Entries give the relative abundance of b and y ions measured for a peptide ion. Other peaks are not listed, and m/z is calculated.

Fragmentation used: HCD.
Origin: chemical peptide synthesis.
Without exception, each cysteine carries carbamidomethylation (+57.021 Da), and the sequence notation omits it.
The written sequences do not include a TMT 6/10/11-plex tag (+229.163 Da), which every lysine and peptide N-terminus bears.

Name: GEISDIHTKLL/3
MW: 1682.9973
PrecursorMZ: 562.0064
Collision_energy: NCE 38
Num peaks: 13
132.10 999 y1
416.23 60 b2
420.78 90 y5++
477.32 30 y6++
529.32 40 b3
541.79 30 b8++
602.44 90 y3
616.35 30 b4
699.41 10 y10++
703.49 210 y4
731.38 500 b5
840.55 40 y5
844.46 140 b6

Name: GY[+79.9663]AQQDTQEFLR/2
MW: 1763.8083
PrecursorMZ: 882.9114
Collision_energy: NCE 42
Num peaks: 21
175.12 999 y1
287.19 380 b1
288.20 170 y2
435.27 420 y3
530.22 410 b2
564.31 130 y4
601.26 440 b3
618.30 90 y10++
692.37 110 y5
729.32 430 b4
793.42 829 y6
857.38 210 b5
908.45 90 y7
972.40 290 b6
1036.51 80 y8
1073.45 50 b7
1164.56 60 y9
1201.51 50 b8
1235.60 80 y10
1330.55 40 b9
1590.70 50 b11

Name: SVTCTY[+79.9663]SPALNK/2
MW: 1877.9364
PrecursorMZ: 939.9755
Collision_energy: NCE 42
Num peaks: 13
317.20 999 b1
376.28 599 y1
416.27 549 b2
490.32 480 y2
517.32 360 b3
603.40 270 y3
674.44 70 y4
677.35 210 b4
771.49 450 y5
778.40 200 b5
858.52 160 y6
1021.43 80 b6
1108.46 50 b7

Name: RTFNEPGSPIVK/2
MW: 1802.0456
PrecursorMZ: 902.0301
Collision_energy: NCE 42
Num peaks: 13
376.28 999 y1
386.27 250 b1
475.34 519 y2
516.28 70 b7++
559.79 80 b8++
634.39 100 b3
685.48 420 y4
748.43 220 b4
772.51 80 y5
877.47 470 b5
926.59 310 y7
1031.55 80 b7
1118.58 60 b8

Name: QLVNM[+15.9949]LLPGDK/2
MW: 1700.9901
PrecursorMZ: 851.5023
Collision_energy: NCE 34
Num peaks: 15
358.23 400 b1
376.28 559 y1
471.31 350 b2
491.30 40 y2
548.32 30 y3
570.38 280 b3
645.38 999 y4
684.42 160 b4
758.46 160 y5
831.46 70 b5
871.55 60 y6
944.54 80 b6
1018.58 10 y7
1057.63 90 b7
1132.62 20 y8

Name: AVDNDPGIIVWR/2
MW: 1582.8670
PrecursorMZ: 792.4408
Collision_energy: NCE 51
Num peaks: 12
175.12 829 y1
301.21 999 b1
361.20 210 y2
400.28 320 b2
460.27 120 y3
515.30 729 b3
573.35 50 y4
629.35 250 b4
686.43 20 y5
744.37 959 b5
840.51 350 y7
898.45 280 b7

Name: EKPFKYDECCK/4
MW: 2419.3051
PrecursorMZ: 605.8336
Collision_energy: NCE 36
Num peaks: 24
358.74 210 b2++
359.21 90 b1
376.28 150 y1
407.27 20 b3++
439.95 50 b5+++
480.80 30 b4++
494.31 50 b6+++
532.65 999 b7+++
536.31 120 y2
575.67 100 b8+++
629.01 30 b9+++
659.43 20 b5++
688.04 110 y10+++
696.34 130 y3
716.47 30 b2
740.96 60 b6++
798.47 110 b7++
804.40 20 y8++
825.38 430 y4
852.93 260 y9++
862.99 20 b8++
940.41 80 y5
943.01 20 b9++
1103.47 60 y6

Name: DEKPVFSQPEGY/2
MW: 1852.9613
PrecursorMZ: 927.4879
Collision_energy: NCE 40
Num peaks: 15
182.08 929 y1
239.10 340 y2
345.20 999 b1
368.15 110 y3
465.20 529 y4
474.24 599 b2
587.85 500 b6++
631.36 380 b7++
695.39 290 b8++
808.44 30 b10++
831.50 440 b3
928.55 100 b4
1027.62 160 b5
1174.69 90 b6
1261.72 50 b7

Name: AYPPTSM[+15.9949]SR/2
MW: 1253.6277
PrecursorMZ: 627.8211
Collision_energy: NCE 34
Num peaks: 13
175.12 190 y1
262.15 60 y2
301.21 559 b1
396.19 50 y7++
464.27 999 b2
561.32 50 b3
694.32 50 y6
759.42 110 b5
791.37 390 y7
846.46 60 b6
954.43 110 y8
993.49 20 b7
1080.52 40 b8

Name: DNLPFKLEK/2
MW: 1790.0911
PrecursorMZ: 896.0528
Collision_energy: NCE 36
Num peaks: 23
345.20 330 b1
376.28 490 y1
459.24 659 b2
488.33 80 y4++
505.32 170 y2
572.32 569 b3
587.36 70 b6++
610.39 599 y6++
618.40 210 y3
643.90 50 b7++
666.94 160 y7++
669.38 60 b4
708.42 160 b8++
723.96 529 y8++
816.45 90 b5
975.66 130 y4
1122.73 130 y5
1173.70 230 b6
1219.78 999 y6
1286.79 110 b7
1332.87 120 y7
1415.83 120 b8
1446.91 130 y8